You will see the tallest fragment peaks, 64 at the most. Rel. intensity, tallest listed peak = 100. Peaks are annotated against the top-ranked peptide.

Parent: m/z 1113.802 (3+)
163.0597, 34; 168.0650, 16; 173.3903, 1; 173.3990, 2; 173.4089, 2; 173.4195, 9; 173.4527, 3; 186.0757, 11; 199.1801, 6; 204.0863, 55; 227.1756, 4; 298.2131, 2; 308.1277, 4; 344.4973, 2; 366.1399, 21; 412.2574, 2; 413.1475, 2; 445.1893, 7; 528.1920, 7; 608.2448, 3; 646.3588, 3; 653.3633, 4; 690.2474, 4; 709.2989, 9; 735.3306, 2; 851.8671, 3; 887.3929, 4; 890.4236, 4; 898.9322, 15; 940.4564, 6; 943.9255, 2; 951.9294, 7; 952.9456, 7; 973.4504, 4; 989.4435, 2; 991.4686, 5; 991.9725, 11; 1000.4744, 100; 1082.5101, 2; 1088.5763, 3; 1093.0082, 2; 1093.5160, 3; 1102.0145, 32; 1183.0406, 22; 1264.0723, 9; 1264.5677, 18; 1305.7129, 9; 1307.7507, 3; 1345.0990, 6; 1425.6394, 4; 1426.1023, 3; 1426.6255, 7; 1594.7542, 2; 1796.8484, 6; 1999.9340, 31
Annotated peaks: {"308.1277": "y2", "445.1893": "y3", "608.2448": "y4", "709.2989": "y5", "227.1756": "b2", "298.2131": "b3", "412.2574": "b4", "646.3588": "b6", "1088.5763": "b10", "199.1801": "a2", "168.0650": "HexNAc-2H2O", "186.0757": "HexNAc-H2O", "204.0863": "HexNAc", "366.1399": "HexHexNAc", "528.1920": "Hex2HexNAc", "898.9322": "Y0^2", "1000.4744": "Y1^2", "1102.0145": "Y2^2", "1183.0406": "Y3^2", "1264.0723": "Y4^2", "1345.0990": "Y5^2", "1999.9340": "Y1", "1264.5677": "Y4^2 13C"}
Candidate: LLANYASQN[Glycan:HexNAc2Hex7]ITYHC[Carboxymethyl]K at M+2 - high
Explained intensity: 70%
Source protein: Collagen alpha-2(I) chain (COL1A2, P08123)
Residues whose order the peaks leave open: Y5-A6, S7-I10, C14-K15

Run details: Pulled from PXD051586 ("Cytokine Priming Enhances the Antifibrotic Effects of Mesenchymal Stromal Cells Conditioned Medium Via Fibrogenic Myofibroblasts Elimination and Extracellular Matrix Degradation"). Material from Homo sapiens was analysed. Conditioned medium concentrated on 3 kDa filters, protein quantified by Bradford, trypsin digestion; label-free LC-MS/MS on Ultimate 3000 HPLC with Orbitrap Fusion; Mascot search against human SwissProt. Sample details: strain: adipose-derived mesenchymal stromal cells; material: conditioned medium; treatment: none (resting); extract: proteins retained on 3 kDa filter. Digestion protease: trypsin. The instrument in this experiment was Orbitrap Fusion.